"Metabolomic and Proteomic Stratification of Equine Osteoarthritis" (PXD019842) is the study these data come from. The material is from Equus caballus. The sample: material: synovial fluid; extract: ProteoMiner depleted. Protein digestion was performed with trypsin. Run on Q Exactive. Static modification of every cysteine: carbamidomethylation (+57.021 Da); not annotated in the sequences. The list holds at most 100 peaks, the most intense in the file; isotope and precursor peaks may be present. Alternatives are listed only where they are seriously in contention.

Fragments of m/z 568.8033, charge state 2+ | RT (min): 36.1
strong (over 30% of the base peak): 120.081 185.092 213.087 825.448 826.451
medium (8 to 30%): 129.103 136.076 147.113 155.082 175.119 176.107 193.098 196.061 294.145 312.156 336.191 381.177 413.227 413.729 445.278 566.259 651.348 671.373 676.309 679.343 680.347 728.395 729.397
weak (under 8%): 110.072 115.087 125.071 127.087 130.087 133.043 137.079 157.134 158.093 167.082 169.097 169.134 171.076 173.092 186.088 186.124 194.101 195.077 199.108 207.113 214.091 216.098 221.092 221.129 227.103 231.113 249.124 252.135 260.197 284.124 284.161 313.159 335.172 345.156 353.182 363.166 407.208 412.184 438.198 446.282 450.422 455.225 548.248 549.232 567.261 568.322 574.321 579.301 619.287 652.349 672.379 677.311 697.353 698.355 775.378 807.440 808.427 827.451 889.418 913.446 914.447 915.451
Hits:
#1 DPVPGPEGQLK, 99%
Chemical formula: C50H81N13O17; Precursor mass error: +4.1 ppm; Bonds covered: 8 of 10; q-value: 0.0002; Protein: Nucleobindin-1 (NUCB1, A0A3Q2KN19); Protein positions: 425-435; Protein's organism: Equus caballus; Stretches of unproven order: D1-P2, G8-Q9
Fragment matches: 127.087 -> internal PG-CO, 129.103 -> y1-H2O, 130.087 -> y1-NH3, 147.113 -> y1, 155.082 -> internal PG, 158.093 -> internal GQ-CO, 185.092 -> a2, 186.088 -> internal GQ, 195.077 -> b2-H2O, 199.108 -> internal PE-CO, 213.087 -> b2, 214.091 -> b2 M+1, 227.103 -> internal PE, 252.135 -> internal PGP, 260.197 -> y2, 284.124 -> internal GPE, 284.161 -> a3, 294.145 -> b3-H2O, 312.156 -> b3, 313.159 -> b3 M+1, 336.191 -> y6++, 381.177 -> internal PGPE, 412.184 -> internal PEGQ, 413.227 -> y8++, 413.729 -> y8++ M+1, 438.198 -> internal PGPEG, 445.278 -> y4, 446.282 -> y4 M+1, 566.259 -> internal PGPEGQ, 567.261 -> internal PGPEGQ M+1, 574.321 -> y5, 671.373 -> y6, 672.379 -> y6 M+1, 728.395 -> y7, 729.397 -> y7 M+1, 807.440 -> y8-H2O, 808.427 -> y8-NH3, 825.448 -> y8, 826.451 -> y8 M+1, 827.451 -> y8 M+2
Apparently also in the isolation window: FTNVGPDTMR, 2+, precursor 569.27. Ions: 175.119 -> y1, 249.124 -> b2, 363.166 -> b3, 407.208 -> y3, 619.287 -> y5, 676.309 -> y6, 775.378 -> y7, 889.418 -> y8